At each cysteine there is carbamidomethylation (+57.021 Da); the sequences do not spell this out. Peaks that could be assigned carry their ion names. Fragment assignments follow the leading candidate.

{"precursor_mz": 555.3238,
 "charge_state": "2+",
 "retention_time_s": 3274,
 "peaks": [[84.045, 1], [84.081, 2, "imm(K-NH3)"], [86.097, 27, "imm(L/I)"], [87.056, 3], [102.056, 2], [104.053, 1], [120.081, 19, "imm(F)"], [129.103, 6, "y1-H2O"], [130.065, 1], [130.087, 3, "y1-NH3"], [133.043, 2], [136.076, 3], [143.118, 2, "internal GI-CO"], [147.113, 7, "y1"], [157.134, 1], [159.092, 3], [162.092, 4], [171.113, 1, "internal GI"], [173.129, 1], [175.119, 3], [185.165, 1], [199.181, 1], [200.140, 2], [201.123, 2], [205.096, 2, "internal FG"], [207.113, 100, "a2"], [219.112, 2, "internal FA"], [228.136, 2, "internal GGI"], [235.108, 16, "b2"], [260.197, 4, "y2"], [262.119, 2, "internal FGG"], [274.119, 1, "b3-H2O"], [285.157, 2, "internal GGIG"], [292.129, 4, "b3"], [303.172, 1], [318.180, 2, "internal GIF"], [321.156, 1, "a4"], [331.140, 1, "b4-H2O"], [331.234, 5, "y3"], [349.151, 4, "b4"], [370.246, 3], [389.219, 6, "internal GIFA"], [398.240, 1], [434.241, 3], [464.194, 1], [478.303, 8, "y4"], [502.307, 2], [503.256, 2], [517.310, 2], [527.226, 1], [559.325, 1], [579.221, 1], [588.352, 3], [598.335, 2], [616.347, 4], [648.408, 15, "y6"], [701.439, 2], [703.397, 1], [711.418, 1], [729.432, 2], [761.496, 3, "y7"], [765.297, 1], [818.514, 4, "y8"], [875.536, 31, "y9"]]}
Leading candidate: SFGGIGIFAIK
Estimated probability: 99%
Mods: none; Elemental formula: C54H84N12O13; Monoisotopic mass: 1108.6281 Da; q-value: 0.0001; Residues whose order the peaks leave open: S1-F2, G6-I7

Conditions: Proteins were cut into peptides with trypsin.